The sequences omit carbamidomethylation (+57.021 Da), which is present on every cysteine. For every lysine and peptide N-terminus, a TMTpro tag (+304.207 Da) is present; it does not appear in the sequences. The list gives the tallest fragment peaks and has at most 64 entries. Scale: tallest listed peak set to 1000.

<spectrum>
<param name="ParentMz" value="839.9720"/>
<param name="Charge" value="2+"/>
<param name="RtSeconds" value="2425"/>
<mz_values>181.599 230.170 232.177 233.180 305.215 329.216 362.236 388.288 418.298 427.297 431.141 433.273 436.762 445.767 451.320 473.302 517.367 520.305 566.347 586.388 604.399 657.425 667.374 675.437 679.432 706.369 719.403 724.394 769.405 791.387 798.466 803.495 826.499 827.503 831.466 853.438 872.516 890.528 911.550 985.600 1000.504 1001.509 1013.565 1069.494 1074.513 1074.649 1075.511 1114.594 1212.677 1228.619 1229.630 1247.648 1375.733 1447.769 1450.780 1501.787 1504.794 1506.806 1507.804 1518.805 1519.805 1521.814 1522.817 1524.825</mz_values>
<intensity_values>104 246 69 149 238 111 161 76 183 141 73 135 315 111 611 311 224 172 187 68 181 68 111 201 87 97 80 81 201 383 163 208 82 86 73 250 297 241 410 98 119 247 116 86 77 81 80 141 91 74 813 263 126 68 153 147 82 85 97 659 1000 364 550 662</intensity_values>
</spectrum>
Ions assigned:
451.320: y1
566.347: y2
679.432: y3
826.499: y4
362.236: b1
433.273: b2
520.305: b3
667.374: b4
724.394: b5
853.438: b6
1000.504: b7
1228.619: b9
1229.630: y8-NH3
305.215: cleaved tag
827.503: y4+i
Possible identities:
* GASFGEFIDK (99%)
Monoisotopic mass: 1677.9223 Da
Error: +4.2 ppm
Backbone bonds with an ion: 9 of 9
Protein match: ATP synthase peripheral stalk subunit b, mitochondrial (Atp5pb, Q9CQQ7)
Protein's organism: Mus musculus
Measured neutral mass: 1677.929 Da
Cleavage: one end was not made by the enzyme

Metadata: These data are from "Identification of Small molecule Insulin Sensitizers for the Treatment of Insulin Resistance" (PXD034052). Organism: Mus musculus. The study develops a luminescence-based high-throughput assay for GLUT4 translocation and identifies a small-molecule insulin sensitizer that acts through Unc119 proteins, independently of PPAR. Proteomics samples were TMTpro 16-plex labelled, pooled and fractionated, so each run holds a mix of conditions. Sample conditions: multiplex: pooled TMTpro-16plex channels of mixed experimental conditions. Enzyme: trypsin. Run on Orbitrap Eclipse, fragmented with HCD.